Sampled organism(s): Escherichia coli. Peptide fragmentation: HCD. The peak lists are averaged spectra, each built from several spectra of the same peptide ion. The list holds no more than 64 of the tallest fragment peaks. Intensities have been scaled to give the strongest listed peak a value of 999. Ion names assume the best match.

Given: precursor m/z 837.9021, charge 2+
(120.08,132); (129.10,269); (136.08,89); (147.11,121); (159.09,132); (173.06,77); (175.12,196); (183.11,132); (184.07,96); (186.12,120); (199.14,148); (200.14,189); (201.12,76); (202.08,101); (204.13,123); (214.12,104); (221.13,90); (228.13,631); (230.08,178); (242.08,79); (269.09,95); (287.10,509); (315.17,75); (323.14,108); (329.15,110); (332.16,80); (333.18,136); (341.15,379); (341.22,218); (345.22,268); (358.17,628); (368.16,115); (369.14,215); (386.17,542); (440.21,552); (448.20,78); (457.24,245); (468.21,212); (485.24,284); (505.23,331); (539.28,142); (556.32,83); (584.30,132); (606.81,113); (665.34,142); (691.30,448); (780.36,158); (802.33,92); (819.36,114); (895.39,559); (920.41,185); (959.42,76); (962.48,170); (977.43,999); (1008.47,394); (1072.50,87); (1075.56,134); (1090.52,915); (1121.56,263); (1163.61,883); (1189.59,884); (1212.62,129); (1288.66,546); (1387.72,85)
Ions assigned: 977.43: y9 | 1090.52: y10 | 1189.59: y11 | 1288.66: y12 | 691.30: y6 | 505.23: y5 | 129.10: y1-H2O | 369.14: b4-H2O | 468.21: b5-H2O | 920.41: y8 | 333.18: y3 | 159.09: imm(W) | 204.13: y2 | 147.11: y1 | 186.12: y2-H2O | 819.36: y7 | 802.33: y7-NH3 | 1072.50: y10-H2O | 1387.72: y13 | 448.20: y4 | 173.06: b2 | 959.42: y9-H2O | 315.17: y3-H2O
Call: GN(+0.98)N(+0.98)VVVLGTQWGDEGK (prob. 99%)
Modifications: deamidation on N2 and deamidation on N3; Molecular formula: C72H111N19O27; Theoretical neutral mass: 1673.7897 Da; Bonds covered: 14 of 15; Protein's organism: Escherichia coli